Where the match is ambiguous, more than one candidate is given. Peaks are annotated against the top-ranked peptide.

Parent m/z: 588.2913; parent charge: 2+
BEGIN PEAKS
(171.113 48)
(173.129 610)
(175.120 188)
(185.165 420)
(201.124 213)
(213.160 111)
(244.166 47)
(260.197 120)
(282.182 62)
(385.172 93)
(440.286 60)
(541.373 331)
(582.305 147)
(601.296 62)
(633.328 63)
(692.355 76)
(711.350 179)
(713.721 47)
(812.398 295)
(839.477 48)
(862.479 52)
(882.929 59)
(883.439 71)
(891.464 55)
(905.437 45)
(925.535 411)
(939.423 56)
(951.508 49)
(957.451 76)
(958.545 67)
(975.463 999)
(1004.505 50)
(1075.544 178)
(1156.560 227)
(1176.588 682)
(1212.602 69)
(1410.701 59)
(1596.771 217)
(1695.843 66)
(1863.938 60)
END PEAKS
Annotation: 175.120: y1 | 582.305: y4 | 711.350: y5 | 812.398: y6 | 975.463: y7 | 201.124: b2 | 957.451: y7-H2O | 173.129: a2
Possible sequences:
1. TVYTEYLMR, 0.99
Modified residues: none
Precursor mass error: -1.0 ppm
Protein's organism: Streptomyces rimosus
Residues the ladder does not order: T1-V2, Y6-M8

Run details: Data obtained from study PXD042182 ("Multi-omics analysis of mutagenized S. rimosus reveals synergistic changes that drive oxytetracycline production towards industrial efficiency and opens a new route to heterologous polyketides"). In terms of species, the sample is from Streptomyces rimosus subsp. rimosus. The sample: material: cells. Digestion of the proteins employed trypsin. Mass spectrometer: Q Exactive HF. Fragments with a clear isotope pattern were recalculated as singly charged ions.